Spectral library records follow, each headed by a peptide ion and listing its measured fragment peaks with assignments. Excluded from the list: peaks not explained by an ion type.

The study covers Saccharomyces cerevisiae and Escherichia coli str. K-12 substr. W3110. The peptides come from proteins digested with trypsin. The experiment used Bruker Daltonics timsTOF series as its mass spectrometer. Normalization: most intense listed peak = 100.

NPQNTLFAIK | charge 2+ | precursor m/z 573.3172
260.192 8 y2
323.131 12 b3-NH3
331.229 32 y3
441.206 8 PQNT internal
478.302 36 y4
507.780 15 y9-NH3^2+
538.228 22 b5-NH3
554.295 9 PQNTL internal
591.393 31 y5
674.423 11 y6-H2O
692.430 31 y6
788.469 30 y7-H2O
797.393 14 b7-H2O
806.475 100 y7
868.418 13 b8-H2O
886.444 9 b8
916.531 13 y8-H2O
917.511 30 y8-NH3
934.522 49 y8
1031.585 76 y9
Reliability: very strong, 99%

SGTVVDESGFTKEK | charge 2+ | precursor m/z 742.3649
228.101 7 b3-H2O
230.151 3 TK internal
246.108 5 b3
258.143 5 y2-H2O
276.155 5 y2
300.193 4 TVV internal
327.169 21 b4-H2O
345.176 19 b4
505.299 17 y4
541.267 7 b6-H2O
559.268 18 b6
561.282 3 y10-H2O^2+
570.279 16 y10^2+
661.336 3 y12-H2O^2+
670.299 5 b7-H2O
709.387 14 y6
733.360 24 precursor-H2O^2+
733.862 29 precursor-H2O^2+ isotope
796.418 26 y7
814.363 6 b9-H2O
907.450 3 y8-H2O
925.454 33 y8
1022.470 6 y9-H2O
1023.477 7 y9-H2O isotope
1040.488 92 y9
1122.533 6 y10-NH3
1139.558 100 y10
1238.625 38 y11
1339.672 20 y12
Reliability: very strong, 99%

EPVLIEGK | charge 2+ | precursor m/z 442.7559
204.134 12 y2
308.164 8 b3-H2O
315.167 100 y3-H2O
333.177 71 y3
421.244 10 b4-H2O
433.750 19 precursor-H2O^2+
446.262 24 y4
559.349 57 y5
658.413 21 y6
Reliability: very strong, 99%

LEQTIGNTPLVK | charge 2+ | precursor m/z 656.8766
273.119 11 GNT internal
371.190 10 b3
412.746 8 y8-NH3^2+
454.230 38 b4-H2O
456.321 49 y4
526.809 15 y10-H2O^2+
535.810 9 y10^2+
557.359 15 y5
585.319 11 b5
648.358 11 precursor-NH3^2+
671.403 22 y6
728.428 100 y7
738.382 24 b7-H2O
841.517 49 y8
942.562 75 y9
1053.573 24 y10-NH3
1070.625 10 y10
1181.645 9 y11-H2O
Reliability: very strong, 99%